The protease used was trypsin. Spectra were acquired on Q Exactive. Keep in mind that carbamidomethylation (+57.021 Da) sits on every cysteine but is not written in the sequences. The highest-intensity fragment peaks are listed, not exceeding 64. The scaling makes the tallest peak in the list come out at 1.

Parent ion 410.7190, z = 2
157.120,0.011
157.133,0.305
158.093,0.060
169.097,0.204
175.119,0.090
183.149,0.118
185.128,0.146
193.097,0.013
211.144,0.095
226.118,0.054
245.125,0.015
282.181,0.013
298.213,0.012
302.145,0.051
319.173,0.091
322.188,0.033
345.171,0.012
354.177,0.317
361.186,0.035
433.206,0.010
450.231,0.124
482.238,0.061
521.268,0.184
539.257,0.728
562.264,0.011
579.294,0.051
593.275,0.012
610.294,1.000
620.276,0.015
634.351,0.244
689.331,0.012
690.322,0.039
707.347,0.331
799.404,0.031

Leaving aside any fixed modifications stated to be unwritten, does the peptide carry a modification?
No, nothing to report.

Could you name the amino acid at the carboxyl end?
Arginine, i.e. R.

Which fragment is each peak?
175.119 y1; 319.173 y3; 482.238 y4; 539.257 y5; 610.294 y6; 707.347 y7; 354.177 y7^2; 211.144 b2; 282.181 b3; 158.093 y1-NH3; 302.145 y3-NH3; 689.331 y7-H2O; 690.322 y7-NH3; 345.171 y7-H2O^2; 183.149 a2; 169.097 PA internal; 226.118 PAG internal

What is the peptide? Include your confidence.
1. LPAGYSGR | 0.99